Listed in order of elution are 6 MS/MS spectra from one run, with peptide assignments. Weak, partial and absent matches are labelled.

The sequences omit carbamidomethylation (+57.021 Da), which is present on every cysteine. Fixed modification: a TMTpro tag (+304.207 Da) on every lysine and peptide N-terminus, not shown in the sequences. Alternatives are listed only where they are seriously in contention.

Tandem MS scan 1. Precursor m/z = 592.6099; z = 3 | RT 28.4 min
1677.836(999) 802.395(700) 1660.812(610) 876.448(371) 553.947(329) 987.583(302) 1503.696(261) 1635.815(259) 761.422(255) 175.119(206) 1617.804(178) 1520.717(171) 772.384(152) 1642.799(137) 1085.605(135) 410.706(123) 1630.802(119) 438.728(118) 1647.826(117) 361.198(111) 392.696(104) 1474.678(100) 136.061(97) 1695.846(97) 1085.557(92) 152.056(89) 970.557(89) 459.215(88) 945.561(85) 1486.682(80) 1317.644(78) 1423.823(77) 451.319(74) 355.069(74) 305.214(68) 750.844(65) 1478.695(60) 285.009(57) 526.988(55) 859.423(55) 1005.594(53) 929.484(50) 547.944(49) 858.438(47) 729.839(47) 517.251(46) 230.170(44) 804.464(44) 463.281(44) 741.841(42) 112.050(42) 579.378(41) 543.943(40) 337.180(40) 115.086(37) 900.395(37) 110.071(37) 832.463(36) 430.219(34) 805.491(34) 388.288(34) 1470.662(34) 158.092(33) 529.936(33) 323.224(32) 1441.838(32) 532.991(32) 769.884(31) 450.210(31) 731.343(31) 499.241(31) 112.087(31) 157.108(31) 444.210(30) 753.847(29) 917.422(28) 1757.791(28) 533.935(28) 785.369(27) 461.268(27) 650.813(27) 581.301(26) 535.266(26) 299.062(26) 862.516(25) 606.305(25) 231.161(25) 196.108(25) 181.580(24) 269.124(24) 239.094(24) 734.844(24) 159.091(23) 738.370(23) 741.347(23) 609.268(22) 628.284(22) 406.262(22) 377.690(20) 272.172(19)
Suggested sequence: RGGADDERSS[Phospho]WR [0.75]; else RGGADDERS[Phospho]SWR [0.25]
Ions assigned for the first candidate:
- y1, 175.119
- y2, 361.198
- b1²⁺, 231.161
- b5, 761.422
- b6, 876.448
- b6²⁺, 438.728
- b8²⁺, 581.301
- y1-H2O, 157.108
- y1-NH3, 158.092
- y3-H3PO4, 430.219
- y4-H3PO4, 517.251
- y5-H3PO4²⁺, 337.180
- y6-H3PO4, 802.395
- y7-H3PO4, 917.422
- y7-H3PO4²⁺, 459.215
- y11-H3PO4²⁺, 609.268
- b6-H2O, 858.438
- b6-NH3, 859.423
- b10-H3PO4, 1317.644
- immonium R-NH3, 112.087
- immonium W, 159.091
- cleaved tag, 305.214

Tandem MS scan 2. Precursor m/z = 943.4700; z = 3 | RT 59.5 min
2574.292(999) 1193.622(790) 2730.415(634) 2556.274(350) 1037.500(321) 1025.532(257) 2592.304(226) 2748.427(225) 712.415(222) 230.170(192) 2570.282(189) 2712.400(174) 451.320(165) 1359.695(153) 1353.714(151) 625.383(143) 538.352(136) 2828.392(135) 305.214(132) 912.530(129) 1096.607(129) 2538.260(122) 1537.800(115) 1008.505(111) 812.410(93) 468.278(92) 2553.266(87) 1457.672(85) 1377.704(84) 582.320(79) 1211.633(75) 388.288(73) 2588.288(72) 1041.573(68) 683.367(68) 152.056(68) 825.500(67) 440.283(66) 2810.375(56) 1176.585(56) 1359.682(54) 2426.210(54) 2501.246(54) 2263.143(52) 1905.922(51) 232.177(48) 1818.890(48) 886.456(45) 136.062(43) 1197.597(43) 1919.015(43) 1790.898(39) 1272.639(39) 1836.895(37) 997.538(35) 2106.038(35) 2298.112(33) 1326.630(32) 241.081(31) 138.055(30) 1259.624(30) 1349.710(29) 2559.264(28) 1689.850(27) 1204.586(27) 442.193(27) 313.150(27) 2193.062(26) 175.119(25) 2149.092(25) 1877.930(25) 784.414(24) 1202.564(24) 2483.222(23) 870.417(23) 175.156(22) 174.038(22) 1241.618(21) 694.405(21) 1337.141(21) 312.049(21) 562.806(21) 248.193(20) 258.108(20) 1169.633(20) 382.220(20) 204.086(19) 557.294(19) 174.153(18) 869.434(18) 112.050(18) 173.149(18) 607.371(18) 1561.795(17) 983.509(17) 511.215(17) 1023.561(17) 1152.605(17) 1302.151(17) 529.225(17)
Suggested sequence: YNTEGRVS[Phospho]PSPSQESLSSSK [0.55]; else YNTEGRVSPS[Phospho]PSQESLSSSK [0.40]
Ions assigned for the first candidate:
- y1, 451.320
- y2, 538.352
- y3, 625.383
- y4, 712.415
- y5, 825.500
- y6, 912.530
- y7, 1041.573
- y8, 1169.633
- y10, 1353.714
- y12, 1537.800
- b1, 468.278
- b2, 582.320
- b3, 683.367
- b4, 812.410
- b5, 869.434
- b6, 1025.532
- b7²⁺, 562.806
- y3-H2O, 607.371
- y4-H2O, 694.405
- y7-H2O, 1023.561
- y8-NH3, 1152.605
- y16-H3PO4, 1919.015
- y18-H3PO4, 2149.092
- y19-H3PO4, 2263.143
- b6-NH3, 1008.505
- b8-H3PO4, 1193.622
- b10-H3PO4, 1377.704
- b10-H2O, 1457.672
- b12-H3PO4, 1561.795
- b13-H3PO4, 1689.850
- b14-H3PO4, 1818.890
- b15-H3PO4, 1905.922
- b17-H3PO4, 2106.038
- b18-H3PO4, 2193.062
- a1, 440.283
- a4, 784.414
- a6, 997.538
- precursor, 2828.392
- int(PSQ), 313.150
- int(PSQE), 442.193
- int(PSQES), 529.225
- cleaved tag, 305.214

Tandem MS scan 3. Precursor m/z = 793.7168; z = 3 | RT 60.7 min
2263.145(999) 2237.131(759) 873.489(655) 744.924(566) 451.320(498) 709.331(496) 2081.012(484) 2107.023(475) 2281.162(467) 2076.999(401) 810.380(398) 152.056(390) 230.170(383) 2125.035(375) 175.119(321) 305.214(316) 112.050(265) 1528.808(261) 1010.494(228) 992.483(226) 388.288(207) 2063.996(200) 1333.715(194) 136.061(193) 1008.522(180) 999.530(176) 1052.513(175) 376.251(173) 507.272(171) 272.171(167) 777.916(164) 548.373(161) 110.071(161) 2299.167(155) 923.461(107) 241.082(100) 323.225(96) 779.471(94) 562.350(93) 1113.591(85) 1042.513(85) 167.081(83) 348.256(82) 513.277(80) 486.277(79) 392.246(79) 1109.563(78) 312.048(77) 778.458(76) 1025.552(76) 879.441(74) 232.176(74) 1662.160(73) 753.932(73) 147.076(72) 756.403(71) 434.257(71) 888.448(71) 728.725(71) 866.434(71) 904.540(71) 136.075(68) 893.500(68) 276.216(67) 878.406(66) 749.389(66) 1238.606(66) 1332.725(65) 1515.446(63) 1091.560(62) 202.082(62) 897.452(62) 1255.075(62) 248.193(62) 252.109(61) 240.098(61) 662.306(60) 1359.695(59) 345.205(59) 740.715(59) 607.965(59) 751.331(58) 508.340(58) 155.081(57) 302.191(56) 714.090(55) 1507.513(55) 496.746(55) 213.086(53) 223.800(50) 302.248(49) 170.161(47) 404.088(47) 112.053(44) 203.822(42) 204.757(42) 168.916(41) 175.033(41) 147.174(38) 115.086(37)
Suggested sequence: SDSDTLSVETS[Phospho]PSSVATRR [0.90]; else SDSDTLSVET[Phospho]SPSSVATRR [0.05]
Modifications: phosphorylation on S11
Mass error: -0.1 ppm
Intensity explained: 21%
Ions assigned for the first candidate:
- y1, 175.119
- y6²⁺, 345.205
- y8, 873.489
- b1, 392.246
- b2, 507.272
- b4, 709.331
- b5, 810.380
- b6, 923.461
- b7, 1010.494
- b8, 1109.563
- b9, 1238.606
- y4-NH3, 486.277
- b7-H2O, 992.483
- b8-H2O, 1091.560
- cleaved tag, 305.214

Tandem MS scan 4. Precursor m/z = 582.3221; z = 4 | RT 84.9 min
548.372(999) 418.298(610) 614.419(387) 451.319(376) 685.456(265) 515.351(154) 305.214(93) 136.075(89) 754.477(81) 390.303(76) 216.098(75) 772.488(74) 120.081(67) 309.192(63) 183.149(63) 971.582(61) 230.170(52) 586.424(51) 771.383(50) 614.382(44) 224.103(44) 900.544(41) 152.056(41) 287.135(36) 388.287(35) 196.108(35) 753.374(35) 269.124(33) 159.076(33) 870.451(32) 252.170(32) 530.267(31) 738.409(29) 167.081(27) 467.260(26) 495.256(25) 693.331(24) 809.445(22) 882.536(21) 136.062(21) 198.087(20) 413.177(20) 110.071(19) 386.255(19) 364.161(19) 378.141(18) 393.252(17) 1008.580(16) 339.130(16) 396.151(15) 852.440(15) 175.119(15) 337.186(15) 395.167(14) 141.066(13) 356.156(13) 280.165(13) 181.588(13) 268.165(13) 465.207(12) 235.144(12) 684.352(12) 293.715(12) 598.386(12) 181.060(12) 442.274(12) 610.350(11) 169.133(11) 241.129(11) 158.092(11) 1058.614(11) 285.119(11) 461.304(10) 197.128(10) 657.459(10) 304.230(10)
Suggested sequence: LPVASQASQGTGS[Phospho]PIPK [0.90]; else LPVASQASQGT[Phospho]GSPIPK [0.05]
Modifications: phosphorylation on S13
Mass error: +0.1 ppm
Intensity explained: 74%
Ions assigned for the first candidate:
- y1, 451.319
- y2, 548.372
- b1, 418.298
- b2, 515.351
- b3, 614.419
- b4, 685.456
- b5, 772.488
- b6, 900.544
- b7, 971.582
- b8, 1058.614
- b5-H2O, 754.477
- b6-H2O, 882.536
- a1, 390.303
- a3, 586.424
- a4, 657.459
- int(AS-H2O), 141.066
- int(AS), 159.076
- int(PV-CO), 169.133
- int(PV), 197.128
- int(SQ-H2O), 198.087
- int(SQ), 216.098
- int(PVA), 268.165
- int(ASQ-H2O), 269.124
- int(ASQ), 287.135
- int(S[Phospho]PI), 378.141
- cleaved tag, 305.214

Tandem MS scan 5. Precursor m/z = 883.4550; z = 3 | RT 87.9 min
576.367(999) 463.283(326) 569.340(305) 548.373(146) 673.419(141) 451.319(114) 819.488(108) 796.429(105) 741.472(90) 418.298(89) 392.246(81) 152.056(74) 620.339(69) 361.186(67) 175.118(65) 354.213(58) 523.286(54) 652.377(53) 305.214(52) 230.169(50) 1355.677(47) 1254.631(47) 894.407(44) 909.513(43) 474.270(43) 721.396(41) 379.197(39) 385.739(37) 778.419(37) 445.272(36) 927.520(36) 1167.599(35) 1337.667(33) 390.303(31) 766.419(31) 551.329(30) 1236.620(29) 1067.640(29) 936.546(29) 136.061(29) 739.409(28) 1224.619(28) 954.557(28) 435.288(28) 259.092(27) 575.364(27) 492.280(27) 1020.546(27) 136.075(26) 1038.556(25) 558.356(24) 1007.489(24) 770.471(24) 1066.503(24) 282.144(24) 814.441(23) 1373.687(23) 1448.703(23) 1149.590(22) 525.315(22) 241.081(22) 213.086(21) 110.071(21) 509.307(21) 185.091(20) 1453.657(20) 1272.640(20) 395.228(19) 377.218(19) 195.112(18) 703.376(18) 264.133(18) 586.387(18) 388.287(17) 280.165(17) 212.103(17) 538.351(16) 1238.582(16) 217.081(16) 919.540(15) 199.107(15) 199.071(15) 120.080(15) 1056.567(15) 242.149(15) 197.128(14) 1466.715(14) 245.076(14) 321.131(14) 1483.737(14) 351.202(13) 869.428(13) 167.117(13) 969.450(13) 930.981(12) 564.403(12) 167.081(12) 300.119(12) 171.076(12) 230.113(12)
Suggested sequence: SALPPPSLQTSEELGST[Phospho]PTPVR [0.95]
Modifications: phosphorylation on T17
Mass error: +0.0 ppm
Intensity explained: 68%
Ions assigned:
- y1, 175.118
- y5, 569.340
- y8, 894.407
- y9, 1007.489
- y13, 1453.657
- b1, 392.246
- b2, 463.283
- b3, 576.367
- b4, 673.419
- b5, 770.471
- b7, 954.557
- b8, 1067.640
- y3-NH3, 354.213
- y5-H2O, 551.329
- y6-H3PO4, 652.377
- y7-H3PO4, 739.409
- y8-H3PO4, 796.429
- y9-H3PO4, 909.513
- y10-H3PO4, 1038.556
- y11-H3PO4, 1167.599
- y12-H3PO4, 1254.631
- y13-H3PO4, 1355.677
- y14-H3PO4, 1483.737
- b2-H2O, 445.272
- b3-H2O, 558.356
- b7-H2O, 936.546
- a2, 435.288
- a3, 548.373
- int(PS-H2O), 167.081
- int(PP-CO), 167.117
- int(PS), 185.091
- int(PP), 195.112
- int(PV), 197.128
- int(SE-H2O), 199.071
- int(PT), 199.107
- int(QT-H2O), 212.103
- int(SE), 217.081
- int(QT), 230.113
- int(EE-H2O), 241.081
- int(LQ), 242.149
- int(EE), 259.092
- int(PPS-H2O), 264.133
- int(PPS), 282.144
- int(PPPS), 379.197
- int(PPSL), 395.228
- int(PPPSL), 492.280
- int(PPSLQ), 523.286
- int(PPPSLQ), 620.339
- cleaved tag, 305.214

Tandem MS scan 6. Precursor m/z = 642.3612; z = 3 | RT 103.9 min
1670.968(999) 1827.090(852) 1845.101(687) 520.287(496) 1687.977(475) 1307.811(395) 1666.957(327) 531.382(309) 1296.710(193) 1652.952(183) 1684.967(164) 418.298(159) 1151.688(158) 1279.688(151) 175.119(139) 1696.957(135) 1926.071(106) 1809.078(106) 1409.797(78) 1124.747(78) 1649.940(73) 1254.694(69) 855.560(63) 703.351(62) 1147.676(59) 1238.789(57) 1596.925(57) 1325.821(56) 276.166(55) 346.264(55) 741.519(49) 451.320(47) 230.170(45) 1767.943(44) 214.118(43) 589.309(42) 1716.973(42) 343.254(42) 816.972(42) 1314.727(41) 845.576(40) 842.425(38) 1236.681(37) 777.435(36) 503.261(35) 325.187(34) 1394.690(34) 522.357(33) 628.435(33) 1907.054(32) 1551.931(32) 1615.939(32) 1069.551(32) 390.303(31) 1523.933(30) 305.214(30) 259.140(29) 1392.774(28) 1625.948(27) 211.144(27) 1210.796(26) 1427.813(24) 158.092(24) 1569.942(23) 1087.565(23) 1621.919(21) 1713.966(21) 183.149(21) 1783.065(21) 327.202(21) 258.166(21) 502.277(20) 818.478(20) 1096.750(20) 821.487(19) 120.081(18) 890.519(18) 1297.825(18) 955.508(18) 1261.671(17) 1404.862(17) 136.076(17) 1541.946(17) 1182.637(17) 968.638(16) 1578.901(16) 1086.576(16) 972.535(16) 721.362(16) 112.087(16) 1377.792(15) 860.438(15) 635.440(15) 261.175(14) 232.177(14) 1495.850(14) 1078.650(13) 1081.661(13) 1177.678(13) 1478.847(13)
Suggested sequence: LLPLNIRNS[Phospho]PFTR [0.99]
Modifications: phosphorylation on S9
Mass error: -0.1 ppm
Intensity explained: 30%
Ions assigned:
- y1, 175.119
- y2, 276.166
- y4, 520.287
- y11, 1394.690
- b1, 418.298
- b2, 531.382
- b3, 628.435
- b4, 741.519
- b5, 855.560
- b6, 968.638
- b7, 1124.747
- b8, 1238.789
- y1-NH3, 158.092
- y2-NH3, 259.140
- y4-H2O, 502.277
- y4-NH3, 503.261
- y5-H3PO4, 589.309
- y6-H3PO4, 703.351
- y8-H3PO4, 972.535
- y9-H3PO4, 1086.576
- y11-H3PO4, 1296.710
- y12-H3PO4, 1409.797
- b9-H3PO4, 1307.811
- b10-H3PO4, 1404.862
- b11-H3PO4, 1551.931
- a1, 390.303
- a7, 1096.750
- a8, 1210.796
- int(PLN), 325.187
- immonium R-NH3, 112.087
- immonium F, 120.081
- cleaved tag, 305.214

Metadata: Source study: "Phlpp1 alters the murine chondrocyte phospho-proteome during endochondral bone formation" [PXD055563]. Species of origin: Mus musculus. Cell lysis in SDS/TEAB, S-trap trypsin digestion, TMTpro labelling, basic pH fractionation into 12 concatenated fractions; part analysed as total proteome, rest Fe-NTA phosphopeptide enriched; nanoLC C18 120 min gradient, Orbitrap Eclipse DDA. The sample: material: chondrocytes; extract: phosphopeptide enriched (Fe-NTA); fraction: 07. Proteins were proteolysed with trypsin.